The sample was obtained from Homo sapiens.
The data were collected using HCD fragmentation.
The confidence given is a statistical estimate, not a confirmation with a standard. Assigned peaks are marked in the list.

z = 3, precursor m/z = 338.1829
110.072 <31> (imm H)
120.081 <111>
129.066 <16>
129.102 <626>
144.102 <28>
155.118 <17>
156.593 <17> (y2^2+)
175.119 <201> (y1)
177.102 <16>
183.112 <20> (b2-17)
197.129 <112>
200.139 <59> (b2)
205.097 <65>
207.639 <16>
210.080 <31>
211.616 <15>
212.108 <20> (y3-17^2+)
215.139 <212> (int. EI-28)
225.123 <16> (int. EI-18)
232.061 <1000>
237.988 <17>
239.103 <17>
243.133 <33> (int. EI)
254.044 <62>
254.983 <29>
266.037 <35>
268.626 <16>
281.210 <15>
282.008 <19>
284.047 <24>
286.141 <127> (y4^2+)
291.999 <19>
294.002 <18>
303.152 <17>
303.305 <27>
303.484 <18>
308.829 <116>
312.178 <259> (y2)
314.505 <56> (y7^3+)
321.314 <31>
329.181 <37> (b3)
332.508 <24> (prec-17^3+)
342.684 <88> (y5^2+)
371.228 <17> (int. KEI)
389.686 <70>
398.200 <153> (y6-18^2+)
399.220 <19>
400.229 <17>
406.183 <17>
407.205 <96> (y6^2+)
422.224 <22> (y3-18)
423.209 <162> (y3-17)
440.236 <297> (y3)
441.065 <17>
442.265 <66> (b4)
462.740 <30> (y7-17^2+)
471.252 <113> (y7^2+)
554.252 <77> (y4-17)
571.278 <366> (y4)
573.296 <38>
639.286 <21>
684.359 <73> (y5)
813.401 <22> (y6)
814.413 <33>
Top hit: AKEIMQHR, confident
PTMs: none; Species: Homo sapiens; Observed mass: 1011.527 Da; Order taken from the database: none